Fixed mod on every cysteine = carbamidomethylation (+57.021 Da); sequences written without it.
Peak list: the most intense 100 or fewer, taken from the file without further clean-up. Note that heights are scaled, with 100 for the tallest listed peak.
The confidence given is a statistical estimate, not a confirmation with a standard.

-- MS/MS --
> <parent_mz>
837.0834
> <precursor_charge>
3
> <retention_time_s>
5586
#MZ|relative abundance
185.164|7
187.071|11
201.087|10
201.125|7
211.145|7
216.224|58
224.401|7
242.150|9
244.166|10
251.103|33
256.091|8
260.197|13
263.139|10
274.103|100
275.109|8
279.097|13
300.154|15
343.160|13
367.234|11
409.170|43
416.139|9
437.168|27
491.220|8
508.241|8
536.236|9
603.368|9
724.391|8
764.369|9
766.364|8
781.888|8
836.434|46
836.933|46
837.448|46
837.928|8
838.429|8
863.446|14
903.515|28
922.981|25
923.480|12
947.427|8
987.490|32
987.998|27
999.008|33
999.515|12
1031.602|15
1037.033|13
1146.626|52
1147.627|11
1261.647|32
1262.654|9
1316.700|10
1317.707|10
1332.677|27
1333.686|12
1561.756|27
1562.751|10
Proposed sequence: SADYVEGLINDAN[Deamidated]DKGATALTEIK
Estimated confidence: very likely
Formula: C107H173N27O42; Theoretical neutral mass: 2508.2231 Da; Explained intensity: 62%; Backbone bonds with an ion: 12 of 23; Measured neutral mass: 2508.228 Da
Annotated peaks: 187.071 [int AD] | 251.103 [int DY-CO] | 256.091 [b3-H2O] | 260.197 [y2] | 263.139 [int YV] | 274.103 [b3] | 275.109 [b3 M+1] | 279.097 [int DY] | 300.154 [int EGL] | 343.160 [int IND] | 409.170 [a4] | 416.139 [int NDAN[Deamidated]] | 437.168 [b4] | 508.241 [a5] | 536.236 [b5] | 603.368 [y5] | 903.515 [y9] | 922.981 [y18²⁺] | 923.480 [y18²⁺ M+1] | 987.490 [y19²⁺] | 987.998 [y19²⁺ M+1] | 1031.602 [y10] | 1037.033 [y20²⁺] | 1146.626 [y11] | 1147.627 [y11 M+1] | 1261.647 [y12] | 1262.654 [y12 M+1] | 1332.677 [y13] | 1333.686 [y13 M+1] | 1561.756 [y15] | 1562.751 [y15 M+1]

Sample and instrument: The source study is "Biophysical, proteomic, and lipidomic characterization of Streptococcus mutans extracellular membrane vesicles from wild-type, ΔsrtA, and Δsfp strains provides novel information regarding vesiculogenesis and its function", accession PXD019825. The analysed material came from Streptococcus mutans serotype C. The sample: material: cytoplasmic membrane; medium: Terleckyj defined medium; genotype: sfp deletion. The sample was digested using trypsin. The peptides were measured on Q Exactive HF.